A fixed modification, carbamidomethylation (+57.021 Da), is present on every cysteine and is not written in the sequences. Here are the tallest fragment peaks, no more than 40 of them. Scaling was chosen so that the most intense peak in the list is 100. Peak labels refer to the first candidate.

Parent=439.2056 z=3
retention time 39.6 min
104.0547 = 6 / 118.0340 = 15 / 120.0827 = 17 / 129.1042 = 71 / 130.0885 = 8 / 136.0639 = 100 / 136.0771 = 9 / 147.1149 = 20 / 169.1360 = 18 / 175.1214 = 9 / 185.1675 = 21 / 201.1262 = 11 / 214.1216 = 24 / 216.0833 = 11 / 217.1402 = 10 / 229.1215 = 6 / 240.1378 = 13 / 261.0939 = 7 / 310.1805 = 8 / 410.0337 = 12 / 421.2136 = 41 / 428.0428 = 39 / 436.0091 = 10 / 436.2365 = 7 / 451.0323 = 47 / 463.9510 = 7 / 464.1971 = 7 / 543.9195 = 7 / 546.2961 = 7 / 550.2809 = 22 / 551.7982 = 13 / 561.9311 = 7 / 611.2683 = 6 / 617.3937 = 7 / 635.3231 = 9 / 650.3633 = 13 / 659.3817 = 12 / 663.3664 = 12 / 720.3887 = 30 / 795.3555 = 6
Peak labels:
m/z 147.1149: y1
m/z 120.0827: F immonium
m/z 217.1402: a2
m/z 635.3231: y5
m/z 136.0771: Y immonium
m/z 130.0885: y1-NH3
m/z 104.0547: M immonium
m/z 795.3555: y6
Interpretation: LMEFCSYTHK
Confidence: 90%
Other candidates: none close
Modified residues: only the fixed ones | Molecular formula: C58H86N14O17S2 | Matched intensity: 12% | Backbone bonds with an ion: 3 of 9 | Measured neutral mass: 1314.595 Da | Residues whose order the peaks leave open: L1-F4, S6-H9

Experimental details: Recorded for this sample: material: bacterial cells; medium: meat simulation medium; time: exponential growth phase. The proteins underwent trypsin digestion. Peptides were fragmented with HCD and the spectra were recorded on Q Exactive HF-X.